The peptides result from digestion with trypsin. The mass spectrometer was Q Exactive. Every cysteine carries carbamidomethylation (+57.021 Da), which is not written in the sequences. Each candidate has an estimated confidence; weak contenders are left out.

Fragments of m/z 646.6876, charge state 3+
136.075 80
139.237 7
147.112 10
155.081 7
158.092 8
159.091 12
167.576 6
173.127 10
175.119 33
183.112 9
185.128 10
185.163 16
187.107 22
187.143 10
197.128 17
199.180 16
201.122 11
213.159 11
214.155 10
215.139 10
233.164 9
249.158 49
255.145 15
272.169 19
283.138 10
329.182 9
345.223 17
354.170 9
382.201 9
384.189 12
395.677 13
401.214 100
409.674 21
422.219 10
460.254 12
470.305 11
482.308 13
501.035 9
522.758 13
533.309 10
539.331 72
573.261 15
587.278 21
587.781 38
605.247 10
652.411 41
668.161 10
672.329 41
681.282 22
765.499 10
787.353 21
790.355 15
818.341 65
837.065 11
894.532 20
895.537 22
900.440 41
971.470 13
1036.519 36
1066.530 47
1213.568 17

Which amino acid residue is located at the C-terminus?
R = arginine.

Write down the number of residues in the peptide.
Residues: 17.

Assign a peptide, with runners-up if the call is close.
DEDHIAHIIELLGPIPR
Match confidence: 99%

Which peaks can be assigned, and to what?
175.119 -> y1, 272.169 -> y2, 482.308 -> y4, 539.331 -> y5, 652.411 -> y6, 765.499 -> y7, 894.532 -> y8, 681.282 -> b6, 818.341 -> b7, 409.674 -> b7^2+, 522.758 -> b9^2+, 587.278 -> b10^2+, 158.092 -> y1-NH3, 255.145 -> y2-NH3, 895.537 -> y8 isotope

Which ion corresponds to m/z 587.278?
The identity of the m/z 587.278 peak is b10^2+: the first 10 residues (DEDHIAHIIE), charge 2+.